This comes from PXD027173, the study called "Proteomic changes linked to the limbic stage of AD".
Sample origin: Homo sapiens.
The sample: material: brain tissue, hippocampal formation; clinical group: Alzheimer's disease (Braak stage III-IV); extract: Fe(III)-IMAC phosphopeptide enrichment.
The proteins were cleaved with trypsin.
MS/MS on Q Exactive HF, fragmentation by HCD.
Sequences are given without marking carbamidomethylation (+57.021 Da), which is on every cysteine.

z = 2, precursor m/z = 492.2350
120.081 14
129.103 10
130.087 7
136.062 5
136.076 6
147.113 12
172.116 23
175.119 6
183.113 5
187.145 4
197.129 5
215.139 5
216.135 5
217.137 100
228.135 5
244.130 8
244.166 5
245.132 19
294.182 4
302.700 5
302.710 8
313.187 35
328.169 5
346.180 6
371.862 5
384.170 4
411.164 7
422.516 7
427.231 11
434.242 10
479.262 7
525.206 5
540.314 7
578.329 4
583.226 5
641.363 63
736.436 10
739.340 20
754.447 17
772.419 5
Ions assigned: 129.103: y1-H2O, 130.087: y1-NH3, 147.113: y1, 187.145: int LT-CO, 197.129: int LT-H2O, 215.139: int LT, 216.135: y2-H3PO4, 217.137: a2, 228.135: int IN, 245.132: b2, 313.187: y3-H3PO4, 328.169: b3-H2O, 346.180: b3, 411.164: y3, 427.231: y4-H3PO4, 525.206: y4, 540.314: y5-H3PO4, 641.363: y6-H3PO4, 739.340: y6, 754.447: y7-H3PO4
Sequence: MLTINPS(ph)K
Est. probability: 99%
Molecular formula: C39H71N10O15PS
Calculated mass: 982.4559 Da
Precursor error: -0.4 ppm
Intensity explained: 70%
Cleavages seen: 5 of 7
Source protein: Calcium/calmodulin-dependent protein kinase type II subunit alpha (CAMK2A, Q9UQM7)
Protein positions: 251-258
Organism: Homo sapiens
Precursor neutral mass: 982.455 Da